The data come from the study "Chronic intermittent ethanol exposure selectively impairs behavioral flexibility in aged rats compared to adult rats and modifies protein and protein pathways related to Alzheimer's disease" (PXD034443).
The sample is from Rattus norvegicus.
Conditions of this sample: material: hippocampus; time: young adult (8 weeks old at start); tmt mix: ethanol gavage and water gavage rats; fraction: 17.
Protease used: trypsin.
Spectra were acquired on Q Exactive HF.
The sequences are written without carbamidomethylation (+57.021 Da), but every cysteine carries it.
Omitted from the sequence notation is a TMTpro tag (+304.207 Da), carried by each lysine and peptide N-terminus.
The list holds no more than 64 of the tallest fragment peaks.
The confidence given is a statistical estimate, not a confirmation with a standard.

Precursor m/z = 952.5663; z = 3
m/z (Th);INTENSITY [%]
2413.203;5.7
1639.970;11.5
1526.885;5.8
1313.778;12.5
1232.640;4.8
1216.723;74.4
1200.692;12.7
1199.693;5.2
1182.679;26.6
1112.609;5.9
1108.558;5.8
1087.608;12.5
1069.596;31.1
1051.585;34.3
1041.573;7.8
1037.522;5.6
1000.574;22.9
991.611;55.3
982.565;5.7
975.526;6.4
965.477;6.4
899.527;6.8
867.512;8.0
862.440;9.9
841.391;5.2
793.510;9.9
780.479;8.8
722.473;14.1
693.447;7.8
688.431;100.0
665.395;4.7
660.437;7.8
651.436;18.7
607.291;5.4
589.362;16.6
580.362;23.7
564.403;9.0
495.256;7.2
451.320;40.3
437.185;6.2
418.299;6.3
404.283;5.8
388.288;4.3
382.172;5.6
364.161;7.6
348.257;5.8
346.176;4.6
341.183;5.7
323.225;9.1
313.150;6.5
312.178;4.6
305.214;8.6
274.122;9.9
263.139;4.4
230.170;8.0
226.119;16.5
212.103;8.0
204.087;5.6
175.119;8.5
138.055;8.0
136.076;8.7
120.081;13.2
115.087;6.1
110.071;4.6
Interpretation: VANVPNTSLLVNIPQPTAASLK (prob. 99%)
Monoisotopic mass: 2854.6777 Da
Precursor mass error: -0.2 ppm
Cleavages seen: 16 of 21
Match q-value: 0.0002
Protein: GATA zinc finger domain containing 2A (Gatad2a, A0ABK0LDI1)
Observed mass: 2854.677 Da
Residues the ladder does not order: A2-N3, P5-N6, V11-N12, P14-Q15, P16-T17
Annotation: internal PN at 212.103, internal PQ at 226.119, intact tag at 305.214, internal PNT at 313.150, internal PTAA at 341.183, b1 at 404.283, y1 at 451.320, internal PQPTA at 495.256, y2 at 564.403, b3 at 589.362, y3 at 651.436, a4 at 660.437, b4 at 688.431, y4 at 722.473, y5 at 793.510, b6 at 899.527, b7-H2O at 982.565, y7 at 991.611, b7 at 1000.574, b8-H2O at 1069.596, b8 at 1087.608, b9-H2O at 1182.679, y9-NH3 at 1199.693, b9 at 1200.692, y9 at 1216.723, b10 at 1313.778, b12 at 1526.885, b13 at 1639.970